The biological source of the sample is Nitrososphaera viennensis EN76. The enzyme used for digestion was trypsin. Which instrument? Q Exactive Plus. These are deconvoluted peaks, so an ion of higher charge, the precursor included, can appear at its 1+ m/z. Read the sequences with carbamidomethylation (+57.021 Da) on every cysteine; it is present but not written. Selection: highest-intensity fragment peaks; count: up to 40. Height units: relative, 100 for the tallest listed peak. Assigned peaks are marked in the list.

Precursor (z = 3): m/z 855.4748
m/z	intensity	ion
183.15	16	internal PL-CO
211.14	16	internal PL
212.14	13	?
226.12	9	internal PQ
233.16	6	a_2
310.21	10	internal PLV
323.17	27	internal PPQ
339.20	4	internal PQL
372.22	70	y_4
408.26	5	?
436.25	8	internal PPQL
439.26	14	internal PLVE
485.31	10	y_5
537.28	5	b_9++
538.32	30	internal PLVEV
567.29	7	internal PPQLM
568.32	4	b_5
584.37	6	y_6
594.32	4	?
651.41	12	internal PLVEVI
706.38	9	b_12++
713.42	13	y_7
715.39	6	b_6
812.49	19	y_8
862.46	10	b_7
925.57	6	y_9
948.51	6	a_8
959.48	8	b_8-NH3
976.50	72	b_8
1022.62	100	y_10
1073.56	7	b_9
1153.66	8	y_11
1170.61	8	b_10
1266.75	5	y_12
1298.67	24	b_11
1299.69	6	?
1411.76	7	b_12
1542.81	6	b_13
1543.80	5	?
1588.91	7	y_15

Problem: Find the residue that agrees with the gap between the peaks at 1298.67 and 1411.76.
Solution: The gap comes to 113.09. The residue that fits is leucine or isoleucine (L/I), residue mass 113.08.

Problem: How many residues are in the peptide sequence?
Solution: 23 amino acid residues.

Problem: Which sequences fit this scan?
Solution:
#1 FIGLHFFNPPQLMPLVEVIPGAK [0.99]

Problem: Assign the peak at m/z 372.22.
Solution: mz=372.22; ion=y_4; description=the last 4 residues (PGAK), charge 1+

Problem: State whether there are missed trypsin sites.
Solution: There are none.